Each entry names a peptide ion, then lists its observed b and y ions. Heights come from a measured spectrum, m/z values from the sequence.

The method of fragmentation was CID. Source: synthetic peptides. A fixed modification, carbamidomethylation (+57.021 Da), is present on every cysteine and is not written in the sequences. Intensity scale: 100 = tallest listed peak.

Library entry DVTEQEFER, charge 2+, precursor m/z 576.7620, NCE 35
175.12=5.23 y1
215.10=20.04 b2
304.16=10.41 y2
316.15=11.72 b3
354.67=1.39 y5(2+)
419.19=0.31 y6(2+)
445.19=13.13 b4
451.23=22.73 y3
469.71=81.05 y7(2+)
519.25=5.40 y8(2+)
580.27=0.76 y4
702.29=12.38 b6
708.33=52.98 y5
837.37=31.25 y6
849.36=7.93 b7
938.42=100.00 y7
978.41=12.57 b8

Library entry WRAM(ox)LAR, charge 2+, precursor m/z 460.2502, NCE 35
175.12=72.85 y1
246.16=6.77 y2
253.64=0.38 y4(2+)
281.13=1.65 b4(2+)
337.68=5.05 b5(2+)
343.19=39.18 b2
359.24=18.41 y3
367.21=5.97 y6(2+)
373.19=7.10 b6(2+)
506.28=5.06 y4
561.26=9.96 b4
577.31=67.53 y5
674.34=23.11 b5
733.41=0.60 y6
745.38=100.00 b6

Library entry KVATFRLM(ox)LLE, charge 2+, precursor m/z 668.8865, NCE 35
228.17=3.05 b2
261.14=7.00 y2
274.17=0.06 b5(2+)
299.21=2.28 b3
352.22=0.17 b6(2+)
374.23=5.82 y3
395.73=0.46 y6(2+)
400.26=2.05 b4
408.76=0.56 b7(2+)
469.26=0.29 y7(2+)
482.28=15.69 b8(2+)
519.79=1.00 y8(2+)
521.26=4.26 y4
538.82=46.29 b9(2+)
547.32=2.86 b5
555.30=1.55 y9(2+)
595.36=100.00 b10(2+)
604.84=4.21 y10(2+)
634.35=1.94 y5
703.42=6.58 b6
790.45=8.91 y6
816.51=8.44 b7
937.52=13.01 y7
963.54=19.31 b8
1038.57=16.47 y8
1076.63=10.84 b9
1109.60=61.38 y9
1189.71=3.42 b10
1208.67=31.49 y10

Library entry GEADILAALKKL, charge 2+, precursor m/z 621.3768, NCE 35
187.07=9.16 b2
258.11=11.38 b3
260.20=36.04 y2
322.23=0.45 y6(2+)
373.14=22.97 b4
378.77=2.58 y7(2+)
388.29=26.27 y3
435.31=10.03 y8(2+)
486.22=32.57 b5
491.78=0.26 b10(2+)
492.83=18.07 y9(2+)
501.38=23.28 y4
528.34=100.00 y10(2+)
572.41=45.61 y5
592.87=3.45 y11(2+)
599.30=16.32 b6
643.45=78.47 y6
670.34=18.07 b7
741.38=33.15 b8
756.53=87.79 y7
854.46=49.15 b9
869.62=33.30 y8
982.56=11.13 b10
984.65=15.37 y9
1055.68=14.94 y10
1110.65=4.88 b11

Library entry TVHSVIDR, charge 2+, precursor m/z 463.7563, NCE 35
175.12=3.15 y1
201.12=1.62 b2
213.11=0.03 b4(2+)
290.15=0.89 y2
295.17=0.09 y5(2+)
338.18=8.37 b3
363.70=100.00 y6(2+)
403.23=4.80 y3
413.23=2.76 y7(2+)
425.21=1.90 b4
502.30=7.43 y4
524.28=1.73 b5
589.33=23.96 y5
637.37=0.79 b6
726.39=13.70 y6
752.39=2.49 b7
825.46=0.04 y7

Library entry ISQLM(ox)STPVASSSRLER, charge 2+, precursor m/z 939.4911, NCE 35
304.16=5.24 y2
329.18=12.01 b3
417.25=34.64 y3
442.27=16.72 b4
453.24=4.32 y8(2+)
502.78=4.32 y9(2+)
551.30=54.74 y10(2+)
573.35=13.35 y4
589.30=8.28 b5
601.83=28.81 y11(2+)
645.34=46.63 y12(2+)
660.38=21.39 y5
676.33=19.53 b6
718.86=14.73 y13(2+)
731.37=19.98 b14(2+)
747.41=27.69 y6
775.40=46.19 y14(2+)
777.38=10.25 b7
834.44=47.46 y7
839.43=38.04 y15(2+)
852.44=40.62 b16(2+)
874.43=39.11 b8
882.95=21.29 y16(2+)
905.48=28.22 y8
973.50=1.81 b9
1004.55=3.40 y9
1044.54=11.13 b10
1101.60=63.62 y10
1131.57=3.13 b11
1202.65=13.65 y11
1218.60=1.00 b12
1289.68=15.23 y12
1305.64=6.37 b13
1436.72=4.88 y13
1461.74=13.46 b14
1574.82=11.10 b15
1677.86=1.06 y15
1703.86=100.00 b16